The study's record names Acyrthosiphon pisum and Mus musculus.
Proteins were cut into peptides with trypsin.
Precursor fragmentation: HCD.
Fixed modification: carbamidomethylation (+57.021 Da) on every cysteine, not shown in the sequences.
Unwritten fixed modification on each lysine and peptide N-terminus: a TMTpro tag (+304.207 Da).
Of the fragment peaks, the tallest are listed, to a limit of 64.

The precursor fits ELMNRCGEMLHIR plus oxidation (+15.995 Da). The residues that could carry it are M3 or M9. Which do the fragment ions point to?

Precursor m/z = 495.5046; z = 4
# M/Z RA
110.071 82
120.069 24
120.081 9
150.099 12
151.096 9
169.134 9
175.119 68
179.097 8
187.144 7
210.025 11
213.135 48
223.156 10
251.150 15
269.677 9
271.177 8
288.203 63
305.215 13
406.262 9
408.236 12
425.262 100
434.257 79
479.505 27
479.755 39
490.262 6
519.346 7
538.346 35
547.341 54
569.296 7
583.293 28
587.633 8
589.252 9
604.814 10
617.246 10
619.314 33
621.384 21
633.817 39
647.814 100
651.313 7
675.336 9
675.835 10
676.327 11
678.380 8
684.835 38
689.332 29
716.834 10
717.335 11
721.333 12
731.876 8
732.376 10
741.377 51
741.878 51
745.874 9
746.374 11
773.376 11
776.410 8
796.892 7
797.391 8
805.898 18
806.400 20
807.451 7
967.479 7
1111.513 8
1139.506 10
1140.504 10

The answer is M9, corresponding to ELMNRCGEM(+15.99)LHIR. The fragment evidence, b7++ at 583.293, b8++ at 647.814 and b3+ at 678.380, agrees with M9 but not with M3.

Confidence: 0.99
Annotated peaks:
175.119,y1+
288.203,y2+
425.262,y3+
213.135,y3++
538.346,y4+
269.677,y4++
651.313,y10++
716.834,y11++
773.376,y12++
434.257,b1+
547.341,b2+
678.380,b3+
583.293,b7++
647.814,b8++
721.333,b9++
271.177,y2-NH3+
408.236,y3-NH3+
621.384,y5-CH4SO+
797.391,y6-NH3+
807.451,y7-CH4SO+
967.479,y8-CH4SO+
619.314,y10-CH4SO++
684.835,y11-CH4SO++
741.377,y12-CH4SO++
406.262,a1+
519.346,a2+
479.505,p-CH4SO++++
223.156,internal LH-CO
251.150,internal LH
110.071,H immonium
305.215,whole tag
479.755,p-CH4SO++++ isotope
717.335,y11++ isotope
741.878,y12-CH4SO++ isotope